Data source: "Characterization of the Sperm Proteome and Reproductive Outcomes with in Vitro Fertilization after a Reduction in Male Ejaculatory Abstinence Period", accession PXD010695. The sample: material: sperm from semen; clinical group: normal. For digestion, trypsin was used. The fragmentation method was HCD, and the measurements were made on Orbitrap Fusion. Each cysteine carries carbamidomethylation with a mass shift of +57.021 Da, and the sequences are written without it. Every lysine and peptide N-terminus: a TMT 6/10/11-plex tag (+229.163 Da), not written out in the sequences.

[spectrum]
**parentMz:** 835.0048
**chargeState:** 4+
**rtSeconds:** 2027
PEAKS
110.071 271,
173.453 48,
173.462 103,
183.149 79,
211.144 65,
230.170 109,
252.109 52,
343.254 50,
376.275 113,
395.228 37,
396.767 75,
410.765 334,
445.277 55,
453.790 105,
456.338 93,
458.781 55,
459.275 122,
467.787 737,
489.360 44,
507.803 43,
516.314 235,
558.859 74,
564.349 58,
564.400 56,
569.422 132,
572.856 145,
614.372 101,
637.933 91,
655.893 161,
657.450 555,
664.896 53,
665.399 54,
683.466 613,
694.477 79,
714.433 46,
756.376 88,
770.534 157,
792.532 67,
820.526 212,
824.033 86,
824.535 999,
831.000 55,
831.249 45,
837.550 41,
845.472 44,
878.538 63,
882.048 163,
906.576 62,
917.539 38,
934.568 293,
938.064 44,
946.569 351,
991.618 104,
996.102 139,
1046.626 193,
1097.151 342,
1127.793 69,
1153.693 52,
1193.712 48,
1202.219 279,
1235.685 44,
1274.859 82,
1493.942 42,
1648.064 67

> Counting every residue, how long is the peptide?
Peptide length = 23 residues.

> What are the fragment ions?
* 376.275 = y1
* 489.360 = y2
* 657.450 = y4
* 770.534 = y5
* 1127.793 = y6
* 564.400 = y6^2
* 1274.859 = y7
* 637.933 = y7^2
* 694.477 = y8^2
* 1648.064 = y10
* 824.535 = y10^2
* 882.048 = y11^2
* 946.569 = y12^2
* 996.102 = y13^2
* 1046.626 = y14^2
* 1097.151 = y15^2
* 1153.693 = y16^2
* 1202.219 = y17^2
* 343.254 = b1
* 456.338 = b2
* 569.422 = b3
* 683.466 = b4
* 820.526 = b5
* 410.765 = b5^2
* 934.568 = b6
* 467.787 = b6^2
* 516.314 = b7^2
* 572.856 = b8^2
* 845.472 = b13^2
* 938.064 = y12-NH3^2
* 1193.712 = y17-NH3^2
* 917.539 = b6-NH3
* 458.781 = b6-H2O^2
* 459.275 = b6-NH3^2
* 507.803 = b7-NH3^2
* 614.372 = b9-H2O^2
* 664.896 = b10-H2O^2
* 714.433 = b11-H2O^2
* 792.532 = a5
* 906.576 = a6
* 183.149 = int(PL-CO)
* 211.144 = int(PL)
* 252.109 = int(NH)
* 878.538 = int(PYLFK)
* 991.618 = int(PYLFKL)
* 110.071 = imm H
* 230.170 = tag ion
* 665.399 = b10-H2O^2 isotope

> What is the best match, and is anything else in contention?
LILNHNPLTTVEDPYLFKLPALK (99%)

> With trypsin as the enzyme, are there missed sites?
Missed after K18; count 1.

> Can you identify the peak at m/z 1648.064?
m/z 1648.064 is y10: the last 10 residues (PYLFKLPALK), charge 1+.

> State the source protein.
Leucine-rich repeat-containing protein 37A (LRRC37A, A6NMS7), residues 969 to 991 (shared; other genes: 2).